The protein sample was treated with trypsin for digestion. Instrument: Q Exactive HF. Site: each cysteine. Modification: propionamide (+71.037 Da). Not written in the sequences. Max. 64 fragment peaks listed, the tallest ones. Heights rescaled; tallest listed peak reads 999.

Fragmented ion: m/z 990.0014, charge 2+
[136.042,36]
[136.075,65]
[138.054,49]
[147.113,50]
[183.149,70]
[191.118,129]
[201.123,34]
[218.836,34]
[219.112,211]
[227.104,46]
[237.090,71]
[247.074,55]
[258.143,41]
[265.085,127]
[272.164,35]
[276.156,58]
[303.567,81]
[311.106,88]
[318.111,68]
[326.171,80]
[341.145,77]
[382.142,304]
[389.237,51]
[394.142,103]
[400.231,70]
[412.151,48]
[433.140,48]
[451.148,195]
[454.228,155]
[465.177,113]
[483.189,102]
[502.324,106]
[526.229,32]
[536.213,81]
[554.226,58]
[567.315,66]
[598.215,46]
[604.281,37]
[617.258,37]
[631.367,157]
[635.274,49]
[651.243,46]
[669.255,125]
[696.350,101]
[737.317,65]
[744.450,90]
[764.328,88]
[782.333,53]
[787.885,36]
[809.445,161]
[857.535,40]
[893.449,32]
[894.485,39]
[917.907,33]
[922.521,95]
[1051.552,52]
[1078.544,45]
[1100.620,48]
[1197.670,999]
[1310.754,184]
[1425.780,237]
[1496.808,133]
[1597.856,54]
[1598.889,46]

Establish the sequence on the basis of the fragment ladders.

The precursor at m/z 990.0014, charge 2+, has a neutral mass of 1977.988 Da.

y series, C-terminal end first, starting from the mass of water plus a proton (19.018):
y1 147.113: +128.095 = K
y2 276.156: +129.043 = E
y3 389.237: +113.081 = L/I
y4 502.324: +113.087 = L/I
y5 631.367: +129.043 = E
y6 744.450: +113.083 = L/I
y7 857.535: +113.085 = L/I
y9 1100.620: +243.085 = a gap that may be D + Q, or E + N, or G + W (this step gives no order)
y10 1197.670: +97.050 = P
y11 1310.754: +113.084 = L/I
y12 1425.780: +115.026 = D
y13 1496.808: +71.028 = A
y14 1597.856: +101.048 = T
From the last y ion to the intact peptide (MH+): 381.14 = a gap that this step does not resolve

b series | from N-terminus | start H+ (1.007):
b2 219.112: +218.105 = a gap that may be A + F (this step gives no order)
b3 382.142: +163.030 = M(+31.99)
b4 483.189: +101.047 = T
b5 554.226: +71.037 = A
b6 669.255: +115.029 = D
b7 782.333: +113.078 = L/I

Result: <gap 218.105>M[Dioxidation]TADLP<gap 243.085>LLELLEK, incomplete where a mass is shown. Mass does not tell L from I, so L stands for either.

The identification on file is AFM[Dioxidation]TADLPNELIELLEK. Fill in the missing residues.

The gap of 218.105 is AF, calculated 218.106.
The gap of 243.085 is NE, calculated 243.086.
Total: 1977.997 Da calculated, 1977.988 Da from the precursor.

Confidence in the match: 90%
Fragment annotation: 147.113 = y1; 191.118 = a2; 219.112 = b2; 237.090 = int M[Dioxidation]T-CO; 247.074 = int M[Dioxidation]T-H2O; 258.143 = y2-H2O; 265.085 = int M[Dioxidation]T; 276.156 = y2; 311.106 = int FM[Dioxidation]; 326.171 = int DLP; 341.145 = int PNE; 382.142 = b3; 389.237 = y3; 394.142 = int FM[Dioxidation]T-H2O; 412.151 = int FM[Dioxidation]T; 451.148 = int M[Dioxidation]TAD; 454.228 = int LPNE; 465.177 = b4-H2O; 483.189 = b4; 502.324 = y4; 526.229 = a5; 536.213 = b5-H2O; 554.226 = b5; 567.315 = int PNELI; 631.367 = y5; 651.243 = b6-H2O; 669.255 = b6; 696.350 = int PNELIE; 744.450 = y6; 764.328 = b7-H2O; 782.333 = b7; 857.535 = y7; 1100.620 = y9; 1197.670 = y10; 1310.754 = y11; 1425.780 = y12; 1496.808 = y13; 1597.856 = y14